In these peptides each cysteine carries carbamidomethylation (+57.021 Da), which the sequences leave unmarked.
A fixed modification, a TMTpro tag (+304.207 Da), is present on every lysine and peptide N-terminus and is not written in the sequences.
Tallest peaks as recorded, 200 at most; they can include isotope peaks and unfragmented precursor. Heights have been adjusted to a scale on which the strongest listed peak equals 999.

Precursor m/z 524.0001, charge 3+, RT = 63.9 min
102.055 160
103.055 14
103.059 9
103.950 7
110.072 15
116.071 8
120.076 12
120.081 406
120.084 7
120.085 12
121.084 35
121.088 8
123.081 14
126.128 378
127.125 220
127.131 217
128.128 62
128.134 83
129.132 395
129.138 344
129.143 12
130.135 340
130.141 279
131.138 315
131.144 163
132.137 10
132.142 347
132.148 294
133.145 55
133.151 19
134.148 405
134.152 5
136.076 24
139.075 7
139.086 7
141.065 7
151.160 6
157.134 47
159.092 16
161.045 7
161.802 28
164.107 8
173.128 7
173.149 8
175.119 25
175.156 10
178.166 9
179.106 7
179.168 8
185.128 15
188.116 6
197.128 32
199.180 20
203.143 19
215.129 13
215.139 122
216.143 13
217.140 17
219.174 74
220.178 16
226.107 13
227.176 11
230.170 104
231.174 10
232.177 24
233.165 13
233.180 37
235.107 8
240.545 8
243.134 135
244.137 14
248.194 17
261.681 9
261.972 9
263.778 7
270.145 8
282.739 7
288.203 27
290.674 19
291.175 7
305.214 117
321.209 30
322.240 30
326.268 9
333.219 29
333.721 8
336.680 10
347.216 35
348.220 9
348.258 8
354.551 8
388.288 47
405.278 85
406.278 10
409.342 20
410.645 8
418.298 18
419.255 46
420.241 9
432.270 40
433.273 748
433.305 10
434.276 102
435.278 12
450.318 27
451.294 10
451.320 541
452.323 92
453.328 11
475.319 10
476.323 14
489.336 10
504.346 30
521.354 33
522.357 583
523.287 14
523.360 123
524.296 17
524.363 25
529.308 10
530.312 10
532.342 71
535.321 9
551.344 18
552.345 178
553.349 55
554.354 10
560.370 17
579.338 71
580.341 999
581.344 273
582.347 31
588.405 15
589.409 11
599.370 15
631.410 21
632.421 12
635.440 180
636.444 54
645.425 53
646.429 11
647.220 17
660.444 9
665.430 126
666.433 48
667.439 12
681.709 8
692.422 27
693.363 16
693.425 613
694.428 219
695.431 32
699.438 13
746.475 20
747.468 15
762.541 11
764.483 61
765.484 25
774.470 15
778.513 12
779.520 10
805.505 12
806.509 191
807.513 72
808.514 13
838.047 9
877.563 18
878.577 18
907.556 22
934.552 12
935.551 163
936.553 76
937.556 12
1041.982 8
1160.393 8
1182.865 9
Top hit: QFILELAK [0.99]
Chemical formula: C62[13C]14H126N12[15N]4O18
Theoretical neutral mass: 1568.9787 Da
Precursor error: -0.2 ppm
Cleavages seen: 7 of 7
Organism: Homo sapiens
Measured neutral mass: 1568.978 Da
What each peak is:
- b2, 580.341
- b1, 433.273
- b3, 693.425
- y2, 522.357
- y1, 451.320
- F immonium, 120.081
- tag reporter, 134.148
- tag reporter, 129.132
- tag reporter, 126.128
- tag reporter, 132.142
- tag reporter, 129.138
- tag reporter, 130.135
- tag reporter, 131.138
- tag reporter, 132.148
- tag reporter, 130.141
- b2 isotope, 581.344
- tag reporter, 127.125
- b3 isotope, 694.428
- tag reporter, 127.131
- b4, 806.509
- y3, 635.440
- a2, 552.345
- b5, 935.551
- tag reporter, 131.144
- E immonium, 102.055
- int(LE), 243.134
- a3, 665.430
- y2 isotope, 523.360
- int(LE-CO), 215.139
- tag ion, 305.214
- b1 isotope, 434.276
- y1 isotope, 452.323
- a1, 405.278
- tag reporter, 128.134
- b5 isotope, 936.553
- b4 isotope, 807.513
- tag reporter, 128.128
- y4, 764.483
- a2 isotope, 553.349
- tag reporter, 133.145
- y3 isotope, 636.444
- a3 isotope, 666.433
- int(LA-CO), 157.134
- F immonium isotope, 121.084
- b3 2nd isotope, 695.431
- b2 2nd isotope, 582.347
- y2-H2O, 504.346
- y2 2nd isotope, 524.363
- y4 isotope, 765.484
- a5, 907.556
- y4-H2O, 746.475
- int(IL-CO), 199.180
- tag reporter, 133.151
- y5, 877.563
- int(LA), 185.128
- int(LE) isotope, 244.137
- b4 2nd isotope, 808.514
- int(LE-CO) isotope, 216.143
- a3 2nd isotope, 667.439
- a4, 778.513
- b5 2nd isotope, 937.556
- b1 2nd isotope, 435.278
- tag reporter, 129.143
- y1 2nd isotope, 453.328
- int(IL), 227.176
- a4 isotope, 779.520
- tag reporter, 132.137
- a2 2nd isotope, 554.354
- a1 isotope, 406.278
- y2++, 261.681
- E immonium isotope, 103.059
- tag reporter, 134.152

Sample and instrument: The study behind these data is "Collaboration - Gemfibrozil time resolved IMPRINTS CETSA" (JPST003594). This one is from Homo sapiens. Experimental condition: strain: PC3; fraction: 18. Protease used: trypsin. Note that the data were acquired on Q Exactive with HCD fragmentation.